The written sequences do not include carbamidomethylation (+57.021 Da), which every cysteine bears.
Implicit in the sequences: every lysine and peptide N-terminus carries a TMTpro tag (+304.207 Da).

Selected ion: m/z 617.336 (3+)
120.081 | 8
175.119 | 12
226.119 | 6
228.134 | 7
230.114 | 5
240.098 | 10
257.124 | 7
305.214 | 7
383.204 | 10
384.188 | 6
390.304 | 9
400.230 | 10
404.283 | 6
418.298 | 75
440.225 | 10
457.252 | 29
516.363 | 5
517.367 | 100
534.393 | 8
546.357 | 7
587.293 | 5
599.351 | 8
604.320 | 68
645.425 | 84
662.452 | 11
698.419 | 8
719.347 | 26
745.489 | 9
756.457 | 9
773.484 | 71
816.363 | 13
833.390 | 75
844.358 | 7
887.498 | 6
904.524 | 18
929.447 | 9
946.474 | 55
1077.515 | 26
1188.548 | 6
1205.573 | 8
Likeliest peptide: LVQQMLNDFGPQR
Match confidence: 0.99
Elemental formula: C75[13C]7H133N21[15N]2O23S; Intensity explained: 91%; Cleavages seen: 11 of 12; Species: Rattus norvegicus; Precursor neutral mass: 1848.986 Da; Order not shown by the fragments: P11-Q12
Ion assignments:
175.119,y1
400.230,y3
457.252,y4
604.320,y5
719.347,y6
833.390,y7
946.474,y8
1077.515,y9
1205.573,y10
418.298,b1
517.367,b2
645.425,b3
773.484,b4
904.524,b5
383.204,y3-NH3
440.225,y4-NH3
587.293,y5-NH3
816.363,y7-NH3
929.447,y8-NH3
1188.548,y10-NH3
756.457,b4-NH3
887.498,b5-NH3
390.304,a1
745.489,a4
226.119,int. PQ
228.134,int. VQ
257.124,int. QQ
120.081,imm(F)
305.214,intact tag

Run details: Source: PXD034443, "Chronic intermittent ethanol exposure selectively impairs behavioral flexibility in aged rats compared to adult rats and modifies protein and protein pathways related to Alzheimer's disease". Taxon: Rattus norvegicus. Conditions of this sample: material: hippocampus; time: young adult (8 weeks old at start); tmt mix: ethanol gavage and water gavage rats; fraction: 15. Proteolytic enzyme: trypsin. Source instrument: Q Exactive HF.